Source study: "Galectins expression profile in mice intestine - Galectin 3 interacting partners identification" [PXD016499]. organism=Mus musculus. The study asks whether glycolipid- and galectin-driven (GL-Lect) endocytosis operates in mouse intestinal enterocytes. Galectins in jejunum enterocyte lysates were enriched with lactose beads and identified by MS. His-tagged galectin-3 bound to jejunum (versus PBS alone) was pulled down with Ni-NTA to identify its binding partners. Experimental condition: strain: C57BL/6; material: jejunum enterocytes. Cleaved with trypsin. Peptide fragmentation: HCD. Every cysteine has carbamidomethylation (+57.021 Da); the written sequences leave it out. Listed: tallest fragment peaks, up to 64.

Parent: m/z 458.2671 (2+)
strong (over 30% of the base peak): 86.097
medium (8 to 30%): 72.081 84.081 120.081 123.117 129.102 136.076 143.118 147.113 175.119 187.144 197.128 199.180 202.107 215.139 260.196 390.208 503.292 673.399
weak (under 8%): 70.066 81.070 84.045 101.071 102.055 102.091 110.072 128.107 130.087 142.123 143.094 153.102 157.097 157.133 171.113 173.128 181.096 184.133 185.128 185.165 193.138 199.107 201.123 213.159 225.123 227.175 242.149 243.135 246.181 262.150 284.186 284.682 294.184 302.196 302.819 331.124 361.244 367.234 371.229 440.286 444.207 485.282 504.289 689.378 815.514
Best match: ELGLLQSR
How sure: 0.98
Modified residues: none; Elemental formula: C39H70N12O13; Calculated monoisotopic mass: 914.5185 Da; Protein: NACHT, LRR and PYD domains-containing protein 6 (Nlrp6, Q91WS2); Location: 752-759; Taxon: Mus musculus; Stretches of unproven order: E1-L2, G3-L4
Peak labels:
175.12  y(1)
262.15  y(2)
390.21  y(3)
503.29  y(4)
673.40  y(6)
243.14  b(2)
485.28  y(4)-H2O
225.12  b(2)-H2O
102.06  a(1)
215.14  a(2)
84.05  E-H2O immonium
86.10  L/I immonium
101.07  Q immonium